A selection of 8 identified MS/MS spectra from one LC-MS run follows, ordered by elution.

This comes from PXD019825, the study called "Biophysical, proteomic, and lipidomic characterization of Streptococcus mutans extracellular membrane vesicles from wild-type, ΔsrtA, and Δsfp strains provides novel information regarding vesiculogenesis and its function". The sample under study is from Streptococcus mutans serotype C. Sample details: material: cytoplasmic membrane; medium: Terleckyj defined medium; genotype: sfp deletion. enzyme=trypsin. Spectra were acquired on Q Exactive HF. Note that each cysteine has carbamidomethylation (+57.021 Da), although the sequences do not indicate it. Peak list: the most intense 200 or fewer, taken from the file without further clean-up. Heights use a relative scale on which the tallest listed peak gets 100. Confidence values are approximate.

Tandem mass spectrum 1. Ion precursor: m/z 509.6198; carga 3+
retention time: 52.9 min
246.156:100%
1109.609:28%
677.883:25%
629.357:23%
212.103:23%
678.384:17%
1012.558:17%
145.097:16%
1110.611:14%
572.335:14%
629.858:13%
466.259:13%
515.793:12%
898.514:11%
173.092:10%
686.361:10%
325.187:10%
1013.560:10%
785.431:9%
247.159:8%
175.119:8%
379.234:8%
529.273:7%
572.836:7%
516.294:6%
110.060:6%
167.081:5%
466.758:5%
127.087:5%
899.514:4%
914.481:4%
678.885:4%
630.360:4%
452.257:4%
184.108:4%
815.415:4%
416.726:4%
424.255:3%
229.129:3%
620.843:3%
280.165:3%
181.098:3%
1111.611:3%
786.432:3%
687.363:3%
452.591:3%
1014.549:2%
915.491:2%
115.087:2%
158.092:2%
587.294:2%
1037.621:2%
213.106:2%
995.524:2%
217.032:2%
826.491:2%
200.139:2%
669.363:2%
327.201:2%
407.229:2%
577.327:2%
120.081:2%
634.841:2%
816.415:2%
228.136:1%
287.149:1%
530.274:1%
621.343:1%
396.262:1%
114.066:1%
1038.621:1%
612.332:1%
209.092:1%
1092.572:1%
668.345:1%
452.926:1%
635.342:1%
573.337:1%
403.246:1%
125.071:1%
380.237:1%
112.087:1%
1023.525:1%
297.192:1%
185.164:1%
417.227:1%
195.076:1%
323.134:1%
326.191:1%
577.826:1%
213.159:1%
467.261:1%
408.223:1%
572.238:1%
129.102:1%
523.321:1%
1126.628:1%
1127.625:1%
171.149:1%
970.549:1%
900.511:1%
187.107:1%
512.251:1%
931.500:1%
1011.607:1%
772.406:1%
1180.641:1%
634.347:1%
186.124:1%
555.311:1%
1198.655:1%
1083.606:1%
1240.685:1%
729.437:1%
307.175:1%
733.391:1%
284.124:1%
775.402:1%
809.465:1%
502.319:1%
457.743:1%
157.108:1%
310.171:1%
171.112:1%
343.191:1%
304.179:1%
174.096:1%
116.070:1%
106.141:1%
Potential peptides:
  ATPNLVVFRPADAR, 0.99
Formula: C68H111N21O19
Calculated monoisotopic mass: 1525.8365 Da
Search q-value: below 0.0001
Protein's organism: Streptococcus mutans
Labelled peaks: y1 = 175.119, y2 = 246.156, y3++ = 181.098, y5 = 529.273, y6++ = 343.191, y7++ = 416.726, y8++ = 466.259, y9++ = 515.793, y10++ = 572.335, y11++ = 629.357, y12++ = 677.883, y12+++ = 452.257, b2 = 173.092, y1-H2O = 157.108, y1-NH3 = 158.092, y2-NH3 = 229.129, y5-NH3 = 512.251, y6-NH3 = 668.345, y7-NH3 = 815.415, y8-NH3 = 914.481, y8-NH3++ = 457.743, y10-NH3 = 1126.628, y11-NH3 = 1240.685, y11-NH3++ = 620.843, y12-NH3++ = 669.363, a2 = 145.097, internal PN-CO = 184.108, internal LV-CO = 185.164, internal NL-CO = 200.139, internal PN = 212.103, internal LV = 213.159, internal NL = 228.136, internal PAD = 284.124, internal FR = 304.179, internal PNL = 325.187, internal NLV = 327.201, internal VFR = 403.246, internal PNLV = 424.255, internal PNLVV = 523.321, Imm-R-NH3 = 112.087, Imm-F = 120.081, b2 13C = 174.096, internal PN 13C = 213.106, y2 13C = 247.159, internal PNL 13C = 326.191, y7++ 13C = 417.227, y12+++ 13C = 452.591, y12+++ 13C2 = 452.926, y8++ 13C = 466.758, y8++ 13C2 = 467.261, y9++ 13C = 516.294, y5 13C = 530.274, y10++ 13C = 572.836, y10++ 13C2 = 573.337, y11-NH3++ 13C = 621.343, y11++ 13C = 629.858, y11++ 13C2 = 630.360, y12++ 13C = 678.384, y12++ 13C2 = 678.885, y7-NH3 13C = 816.415, y8-NH3 13C = 915.491, y10-NH3 13C = 1127.625

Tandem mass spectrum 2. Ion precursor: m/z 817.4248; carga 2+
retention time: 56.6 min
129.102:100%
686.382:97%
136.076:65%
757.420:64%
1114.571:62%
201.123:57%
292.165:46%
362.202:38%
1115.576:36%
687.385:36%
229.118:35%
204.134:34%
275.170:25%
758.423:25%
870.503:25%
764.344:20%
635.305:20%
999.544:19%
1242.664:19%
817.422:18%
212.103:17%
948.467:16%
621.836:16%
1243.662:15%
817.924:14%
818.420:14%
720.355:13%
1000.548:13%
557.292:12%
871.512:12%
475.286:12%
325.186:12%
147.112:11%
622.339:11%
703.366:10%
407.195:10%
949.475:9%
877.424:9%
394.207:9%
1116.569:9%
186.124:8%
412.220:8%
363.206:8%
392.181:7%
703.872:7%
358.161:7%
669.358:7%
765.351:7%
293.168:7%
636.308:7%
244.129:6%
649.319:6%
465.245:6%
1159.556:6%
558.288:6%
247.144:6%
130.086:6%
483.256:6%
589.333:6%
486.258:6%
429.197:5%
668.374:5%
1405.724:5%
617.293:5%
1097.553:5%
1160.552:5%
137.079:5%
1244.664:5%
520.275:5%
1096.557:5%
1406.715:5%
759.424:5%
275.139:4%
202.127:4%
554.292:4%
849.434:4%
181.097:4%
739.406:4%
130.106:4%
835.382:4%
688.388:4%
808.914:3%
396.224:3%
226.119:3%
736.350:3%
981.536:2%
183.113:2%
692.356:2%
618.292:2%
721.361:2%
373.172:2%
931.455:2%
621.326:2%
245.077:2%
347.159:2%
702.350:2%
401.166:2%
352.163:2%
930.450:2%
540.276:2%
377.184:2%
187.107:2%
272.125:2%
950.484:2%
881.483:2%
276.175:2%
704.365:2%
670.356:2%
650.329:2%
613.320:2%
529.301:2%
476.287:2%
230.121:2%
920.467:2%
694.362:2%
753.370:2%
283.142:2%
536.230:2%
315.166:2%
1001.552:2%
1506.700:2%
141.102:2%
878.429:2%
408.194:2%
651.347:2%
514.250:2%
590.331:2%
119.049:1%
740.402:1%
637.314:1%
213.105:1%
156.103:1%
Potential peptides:
  DIYKDEIAPNLSAGK, 0.99
Formula: C72H116N18O25
Calculated monoisotopic mass: 1632.8359 Da
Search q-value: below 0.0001
Protein's organism: Streptococcus mutans
Labelled peaks: y1 = 147.112, y2 = 204.134, y3 = 275.170, y4 = 362.202, y5 = 475.286, y6 = 589.333, y7 = 686.382, y8 = 757.420, y9 = 870.503, y10 = 999.544, y11 = 1114.571, y12 = 1242.664, y12++ = 621.836, y13 = 1405.724, y13++ = 703.366, b2 = 229.118, b3 = 392.181, b4 = 520.275, b5 = 635.305, b6 = 764.344, b7 = 877.424, b8 = 948.467, b10 = 1159.556, y1-H2O = 129.102, y1-NH3 = 130.086, y2-H2O = 186.124, y2-NH3 = 187.107, y7-H2O = 668.374, y7-NH3 = 669.358, y8-H2O = 739.406, y10-H2O = 981.536, y11-H2O = 1096.557, y11-NH3 = 1097.553, y12-NH3++ = 613.320, y13-H2O++ = 694.362, b5-H2O = 617.293, b8-H2O = 930.450, a2 = 201.123, a6 = 736.350, a7 = 849.434, a8 = 920.467, precursor-NH3++ = 808.914, precursor++ = 817.422, internal PN = 212.103, internal KD = 244.129, internal DE = 245.077, internal APN = 283.142, internal YK = 292.165, internal NLS = 315.166, internal PNL = 325.186, internal DEI = 358.161, internal KDE = 373.172, internal IAPN = 396.224, internal YKD = 407.195, internal PNLS = 412.220, internal DEIA = 429.197, internal PNLSA = 483.256, internal KDEI = 486.258, internal YKDE = 536.230, internal PNLSAG = 540.276, Imm-Y = 136.076, y1-H2O 13C = 130.106, Imm-Y 13C = 137.079, a2 13C = 202.127, internal PN 13C = 213.105, b2 13C = 230.121, y3 13C = 276.175, internal YK 13C = 293.168, y4 13C = 363.206, y5 13C = 476.287, b5-H2O 13C = 618.292, y12++ 13C = 622.339, b5 13C = 636.308, b5 13C2 = 637.314, y7-NH3 13C = 670.356, y7 13C = 687.385, y7 13C2 = 688.388, y13++ 13C = 703.872, y8-H2O 13C = 740.402, y8 13C = 758.423, y8 13C2 = 759.424, b6 13C = 765.351, precursor++ 13C = 817.924, precursor++ 13C2 = 818.420, y9 13C = 871.512, b7 13C = 878.429, b8-H2O 13C = 931.455, b8 13C = 949.475, b8 13C2 = 950.484, y10 13C = 1000.548, y10 13C2 = 1001.552, y11 13C = 1115.576, b10 13C = 1160.552, y12 13C = 1243.662, y12 13C2 = 1244.664

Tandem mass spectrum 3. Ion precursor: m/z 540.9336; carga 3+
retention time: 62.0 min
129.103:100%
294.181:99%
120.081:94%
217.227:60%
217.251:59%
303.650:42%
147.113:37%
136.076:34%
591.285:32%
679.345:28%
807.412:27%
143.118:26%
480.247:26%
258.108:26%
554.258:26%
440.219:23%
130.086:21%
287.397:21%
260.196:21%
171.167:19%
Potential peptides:
  QENISLEQAQADFK, 0.90
Formula: C69H109N19O26
Calculated monoisotopic mass: 1619.7791 Da
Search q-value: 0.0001
Protein's organism: Streptococcus mutans
Labelled peaks: y1 = 147.113, y2 = 294.181, y4 = 480.247, y6 = 679.345, y7 = 807.412, b2 = 258.108, y1-H2O = 129.103, y1-NH3 = 130.086, y5-NH3 = 591.285, b5-H2O = 554.258, Imm-F = 120.081

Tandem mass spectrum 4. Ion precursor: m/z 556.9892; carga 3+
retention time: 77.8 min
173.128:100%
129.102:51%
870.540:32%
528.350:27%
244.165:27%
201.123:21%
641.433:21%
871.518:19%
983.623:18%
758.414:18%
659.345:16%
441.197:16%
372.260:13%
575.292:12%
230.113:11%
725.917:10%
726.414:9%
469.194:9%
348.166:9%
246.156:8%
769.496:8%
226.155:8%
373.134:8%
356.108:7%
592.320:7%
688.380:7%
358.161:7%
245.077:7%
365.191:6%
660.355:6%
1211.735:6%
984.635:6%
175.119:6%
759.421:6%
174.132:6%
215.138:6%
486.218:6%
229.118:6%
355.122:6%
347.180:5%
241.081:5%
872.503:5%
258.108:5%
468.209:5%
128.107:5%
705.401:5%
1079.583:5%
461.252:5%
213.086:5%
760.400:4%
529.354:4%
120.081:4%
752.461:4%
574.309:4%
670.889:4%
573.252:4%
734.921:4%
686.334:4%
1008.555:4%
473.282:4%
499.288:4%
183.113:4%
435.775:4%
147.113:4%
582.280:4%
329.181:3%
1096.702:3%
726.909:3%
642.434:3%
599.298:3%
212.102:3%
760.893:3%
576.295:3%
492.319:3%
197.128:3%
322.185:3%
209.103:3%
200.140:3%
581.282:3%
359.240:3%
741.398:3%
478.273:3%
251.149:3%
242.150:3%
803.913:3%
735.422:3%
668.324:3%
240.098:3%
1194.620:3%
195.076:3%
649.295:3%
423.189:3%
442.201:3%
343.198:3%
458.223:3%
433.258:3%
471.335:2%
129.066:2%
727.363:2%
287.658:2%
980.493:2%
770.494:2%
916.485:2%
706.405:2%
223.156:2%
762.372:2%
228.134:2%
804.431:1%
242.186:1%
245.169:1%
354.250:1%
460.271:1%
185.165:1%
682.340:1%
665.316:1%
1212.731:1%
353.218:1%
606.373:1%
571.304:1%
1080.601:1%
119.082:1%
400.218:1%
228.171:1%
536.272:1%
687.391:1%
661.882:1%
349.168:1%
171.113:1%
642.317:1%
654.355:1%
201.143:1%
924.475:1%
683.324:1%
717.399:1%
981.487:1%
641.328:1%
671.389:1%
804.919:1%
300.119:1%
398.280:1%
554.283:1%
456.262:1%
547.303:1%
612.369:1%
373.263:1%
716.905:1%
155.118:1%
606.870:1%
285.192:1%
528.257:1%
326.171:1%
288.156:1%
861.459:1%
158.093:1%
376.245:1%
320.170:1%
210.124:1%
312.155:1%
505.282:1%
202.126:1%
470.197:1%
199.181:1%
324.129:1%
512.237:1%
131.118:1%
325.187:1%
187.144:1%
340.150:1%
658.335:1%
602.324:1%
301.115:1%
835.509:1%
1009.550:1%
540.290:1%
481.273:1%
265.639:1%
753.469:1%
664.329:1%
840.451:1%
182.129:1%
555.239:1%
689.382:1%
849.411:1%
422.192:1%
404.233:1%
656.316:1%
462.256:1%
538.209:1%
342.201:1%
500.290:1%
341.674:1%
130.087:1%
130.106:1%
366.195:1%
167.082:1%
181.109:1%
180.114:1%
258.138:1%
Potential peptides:
  SLQEDIITQLGVKPK, 0.99
Formula: C74H129N19O24
Calculated monoisotopic mass: 1667.9458 Da
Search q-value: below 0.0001
Protein's organism: Streptococcus mutans
Labelled peaks: y1 = 147.113, y2 = 244.165, y3 = 372.260, y5 = 528.350, y6 = 641.433, y7 = 769.496, y8 = 870.540, y8++ = 435.775, y9 = 983.623, y9++ = 492.319, y10 = 1096.702, y11 = 1211.735, y11++ = 606.373, y12++ = 670.889, y13++ = 734.921, b2 = 201.123, b3 = 329.181, b4 = 458.223, b5 = 573.252, b6 = 686.334, y1-H2O = 129.102, y1-NH3 = 130.087, y2-H2O = 226.155, y3-H2O = 354.250, y7-NH3 = 752.461, y12-H2O++ = 661.882, y13-H2O++ = 725.917, b2-H2O = 183.113, b3-NH3 = 312.155, b4-NH3 = 441.197, b5-H2O = 555.239, b6-H2O = 668.324, a2 = 173.128, a6 = 658.335, internal LG = 171.113, internal IT-CO = 187.144, internal IT-H2O = 197.128, internal TQ-H2O = 212.102, internal IT = 215.138, internal VK = 228.171, internal DI = 229.118, internal TQ = 230.113, internal QE-H2O = 240.098, internal LQ = 242.150, internal ED = 245.077, internal QE = 258.108, internal GVK = 285.192, internal ITQ-H2O = 325.187, internal EDI-H2O = 340.150, internal DII = 342.201, internal ITQ = 343.198, internal QED-H2O = 355.122, internal EDI = 358.161, internal QED = 373.134, internal TQLG = 400.218, internal LQED = 486.218, y1-H2O 13C = 130.106, a2 13C = 174.132, b2 13C = 202.126, y2 13C = 245.169, y3 13C = 373.263, b4-NH3 13C = 442.201, y5 13C = 529.354, y11++ 13C = 606.870, y6 13C = 642.434, y12++ 13C = 671.389, y13-H2O++ 13C = 726.414, y13-H2O++ 13C2 = 726.909, y13++ 13C = 735.422, y7-NH3 13C = 753.469, y7 13C = 770.494, y9 13C = 984.635, y11 13C = 1212.731
Probable second peptide in the scan: QVHINIVEIKSPDLDAHLVGENIAR, charge 5, m/z 556.91; its peaks: y1 = 175.119, b2 = 228.134, y2 = 246.156, y3 = 359.240, b3 = 365.191, y4 = 473.282, b4 = 478.273, b5 = 592.320, y5 = 602.324, y6 = 659.345, b6 = 705.401, y7 = 758.414, y9 = 1008.555, y11 = 1194.620

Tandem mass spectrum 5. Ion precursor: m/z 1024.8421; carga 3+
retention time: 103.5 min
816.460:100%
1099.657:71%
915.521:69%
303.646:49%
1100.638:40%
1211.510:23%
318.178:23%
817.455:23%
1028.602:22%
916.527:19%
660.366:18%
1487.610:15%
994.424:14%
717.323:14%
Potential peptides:
  FANDKNGDWYYLNSDGIALVGVQTINGK, 0.90
Formula: C138H206N36O44
Calculated monoisotopic mass: 3071.4989 Da
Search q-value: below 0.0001
Protein's organism: Streptococcus mutans
Labelled peaks: y3 = 318.178, y6 = 660.366, y8 = 816.460, y9 = 915.521, y10 = 1028.602, y11 = 1099.657, b10 = 1211.510, y9 13C = 916.527

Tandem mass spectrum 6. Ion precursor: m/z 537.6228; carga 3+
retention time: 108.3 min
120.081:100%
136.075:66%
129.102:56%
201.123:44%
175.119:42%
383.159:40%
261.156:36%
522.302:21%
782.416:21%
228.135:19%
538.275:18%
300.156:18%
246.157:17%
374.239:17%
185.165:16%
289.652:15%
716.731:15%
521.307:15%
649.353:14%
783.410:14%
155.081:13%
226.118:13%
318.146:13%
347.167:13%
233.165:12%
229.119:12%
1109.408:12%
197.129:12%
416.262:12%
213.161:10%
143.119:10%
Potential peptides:
  VEAVGPYINFFLNK, 0.90
Formula: C78H115N17O20
Calculated monoisotopic mass: 1609.8504 Da
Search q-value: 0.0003
Protein's organism: Streptococcus mutans
Labelled peaks: y2 = 261.156, y3 = 374.239, y4 = 521.307, y6 = 782.416, b2 = 229.119, b3 = 300.156, y1-H2O = 129.102, a2 = 201.123, internal GP = 155.081, internal IN = 228.135, internal GPY = 318.146, Imm-F = 120.081, Imm-Y = 136.075

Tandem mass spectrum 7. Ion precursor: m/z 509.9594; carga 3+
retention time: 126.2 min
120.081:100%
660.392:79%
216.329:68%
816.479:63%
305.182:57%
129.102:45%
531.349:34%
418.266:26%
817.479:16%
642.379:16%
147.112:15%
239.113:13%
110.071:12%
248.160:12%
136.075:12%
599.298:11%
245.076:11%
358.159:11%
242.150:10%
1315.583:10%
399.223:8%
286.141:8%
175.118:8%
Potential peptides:
  AGILDELGVELLGTK, 0.99
Formula: C68H118N16O23
Calculated monoisotopic mass: 1526.8556 Da
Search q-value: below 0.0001
Protein's organism: Streptococcus mutans
Labelled peaks: y1 = 147.112, y2 = 248.160, y3 = 305.182, y4 = 418.266, y5 = 531.349, y6 = 660.392, y8 = 816.479, b3 = 242.150, b6 = 599.298, y1-H2O = 129.102, y6-H2O = 642.379, internal DE = 245.076, internal GVE = 286.141, internal LDE = 358.159, internal GILD = 399.223, y8 13C = 817.479

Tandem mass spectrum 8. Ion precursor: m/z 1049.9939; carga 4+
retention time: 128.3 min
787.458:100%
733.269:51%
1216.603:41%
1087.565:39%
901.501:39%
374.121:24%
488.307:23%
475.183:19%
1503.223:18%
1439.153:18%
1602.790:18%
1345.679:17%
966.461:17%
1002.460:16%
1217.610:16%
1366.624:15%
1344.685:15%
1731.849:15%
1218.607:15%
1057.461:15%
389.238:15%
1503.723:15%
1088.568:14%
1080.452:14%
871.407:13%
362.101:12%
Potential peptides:
  LDMDEEIAYIKEQMGDNSAIAQEEEKEWNPTTVELK, 0.90
Formula: C180H282N44O67S2
Calculated monoisotopic mass: 4195.9453 Da
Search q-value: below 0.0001
Protein's organism: Streptococcus mutans
Labelled peaks: y3 = 389.238, y4 = 488.307, y7 = 787.458, y8 = 901.501, y9 = 1087.565, y10 = 1216.603, y11 = 1344.685, y13 = 1602.790, y14 = 1731.849, b4 = 475.183, b6 = 733.269, b9 = 1080.452, internal DMD = 362.101, internal DEE = 374.121, y9 13C = 1088.568, y10 13C = 1217.610, y10 13C2 = 1218.607, y11 13C = 1345.679